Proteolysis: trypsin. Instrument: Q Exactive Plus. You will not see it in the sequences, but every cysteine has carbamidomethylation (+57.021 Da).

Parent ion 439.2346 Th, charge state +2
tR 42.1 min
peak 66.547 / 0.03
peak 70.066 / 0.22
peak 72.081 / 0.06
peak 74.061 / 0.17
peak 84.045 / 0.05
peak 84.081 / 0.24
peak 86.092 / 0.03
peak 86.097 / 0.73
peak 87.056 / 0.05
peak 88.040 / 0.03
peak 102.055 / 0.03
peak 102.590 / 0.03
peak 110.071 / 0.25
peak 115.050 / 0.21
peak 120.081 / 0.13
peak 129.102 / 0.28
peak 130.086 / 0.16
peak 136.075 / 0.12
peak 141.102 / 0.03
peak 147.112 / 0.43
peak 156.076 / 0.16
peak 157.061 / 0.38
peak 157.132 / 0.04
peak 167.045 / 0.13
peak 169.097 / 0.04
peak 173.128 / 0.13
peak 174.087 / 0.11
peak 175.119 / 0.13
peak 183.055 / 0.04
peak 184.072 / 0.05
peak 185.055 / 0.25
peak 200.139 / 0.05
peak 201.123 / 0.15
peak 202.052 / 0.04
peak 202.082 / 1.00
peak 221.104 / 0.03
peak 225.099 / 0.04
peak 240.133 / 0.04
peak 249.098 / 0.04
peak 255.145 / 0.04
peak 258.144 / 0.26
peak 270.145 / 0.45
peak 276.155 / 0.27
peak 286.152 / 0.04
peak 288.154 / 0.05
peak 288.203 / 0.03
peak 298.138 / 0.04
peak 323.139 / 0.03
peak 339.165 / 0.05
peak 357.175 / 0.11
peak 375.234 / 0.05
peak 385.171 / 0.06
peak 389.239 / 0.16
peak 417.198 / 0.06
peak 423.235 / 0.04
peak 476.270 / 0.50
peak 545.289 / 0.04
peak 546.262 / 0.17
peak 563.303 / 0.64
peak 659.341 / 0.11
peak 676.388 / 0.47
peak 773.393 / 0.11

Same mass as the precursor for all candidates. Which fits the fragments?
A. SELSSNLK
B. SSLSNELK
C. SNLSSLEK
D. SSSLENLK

C, i.e. SNLSSLEK. Matches among the b and y ions: 2 for A, 3 for B, 7 for C and 1 for D.

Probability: 0.99
Assigned peaks: {"84.045": "imm. E-18", "84.081": "imm. K-17", "86.097": "imm. L/I", "87.056": "imm. N", "102.055": "imm. E", "129.102": "y1-18", "130.086": "y1-17", "147.112": "y1", "173.128": "int. LS-28", "174.087": "a2", "184.072": "b2-18", "185.055": "b2-17", "201.123": "int. LS", "202.082": "b2", "258.144": "y2-18", "270.145": "int. LSS-18", "276.155": "y2", "288.154": "int. LSS", "298.138": "b3-17", "385.171": "b4-17", "389.239": "y3", "417.198": "int. SSLE", "476.270": "y4", "545.289": "y5-18", "563.303": "y5", "676.388": "y6"}